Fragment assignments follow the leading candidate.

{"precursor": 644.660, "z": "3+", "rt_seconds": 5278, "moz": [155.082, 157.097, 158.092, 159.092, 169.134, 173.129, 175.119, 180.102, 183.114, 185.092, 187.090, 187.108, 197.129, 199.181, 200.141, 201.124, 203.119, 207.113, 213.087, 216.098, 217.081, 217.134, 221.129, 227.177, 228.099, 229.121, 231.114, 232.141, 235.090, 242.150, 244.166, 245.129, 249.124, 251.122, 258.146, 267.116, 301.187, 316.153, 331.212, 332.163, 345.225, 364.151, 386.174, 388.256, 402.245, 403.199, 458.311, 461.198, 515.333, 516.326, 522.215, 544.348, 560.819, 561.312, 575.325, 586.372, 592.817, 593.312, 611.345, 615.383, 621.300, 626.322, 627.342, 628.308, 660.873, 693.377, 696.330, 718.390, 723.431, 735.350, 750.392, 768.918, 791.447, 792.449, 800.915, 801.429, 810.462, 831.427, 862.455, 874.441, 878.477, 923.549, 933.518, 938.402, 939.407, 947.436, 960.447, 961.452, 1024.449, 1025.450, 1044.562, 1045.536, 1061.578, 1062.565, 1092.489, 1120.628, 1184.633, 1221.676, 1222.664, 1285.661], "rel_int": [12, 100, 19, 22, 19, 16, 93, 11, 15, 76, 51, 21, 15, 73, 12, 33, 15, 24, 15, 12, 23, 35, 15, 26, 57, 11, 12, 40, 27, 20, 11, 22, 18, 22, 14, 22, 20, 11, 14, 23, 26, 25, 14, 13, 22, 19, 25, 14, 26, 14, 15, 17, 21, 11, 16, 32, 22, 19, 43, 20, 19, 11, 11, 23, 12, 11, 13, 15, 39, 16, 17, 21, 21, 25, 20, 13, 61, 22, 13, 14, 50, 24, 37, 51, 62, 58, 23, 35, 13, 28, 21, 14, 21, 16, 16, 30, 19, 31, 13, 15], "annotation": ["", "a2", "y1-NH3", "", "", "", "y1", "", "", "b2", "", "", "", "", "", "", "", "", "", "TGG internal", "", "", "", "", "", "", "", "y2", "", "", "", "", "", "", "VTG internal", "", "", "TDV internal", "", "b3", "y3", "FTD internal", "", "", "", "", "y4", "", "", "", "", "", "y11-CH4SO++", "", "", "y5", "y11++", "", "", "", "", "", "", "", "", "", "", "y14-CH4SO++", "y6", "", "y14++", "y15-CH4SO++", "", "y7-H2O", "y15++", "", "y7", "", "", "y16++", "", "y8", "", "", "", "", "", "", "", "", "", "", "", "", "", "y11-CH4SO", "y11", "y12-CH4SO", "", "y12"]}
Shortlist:
* SPFTDVTGGM(ox)ISHQLLGR | 99%
PTMs: oxidation on M10 | Formula: C83H134N24O27S | Intensity explained: 35% | Bond coverage: 13 of 17 | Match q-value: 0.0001 | Protein match: Complex I-15 kDa (A0A8R1WEV8) | Residues: 9-26 | Protein's organism: Bombyx mori | Order taken from the database: S1-P2, D5-V6, G8-M10

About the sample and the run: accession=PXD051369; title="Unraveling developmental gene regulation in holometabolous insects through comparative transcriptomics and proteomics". The sample originates from Bombyx mori. Conditions of this sample: material: whole animal; time: pupa, day 3 post-pupation; stage: pupa. Proteolysis: trypsin. Instrument: Orbitrap Exploris 480 (fragmentation by HCD).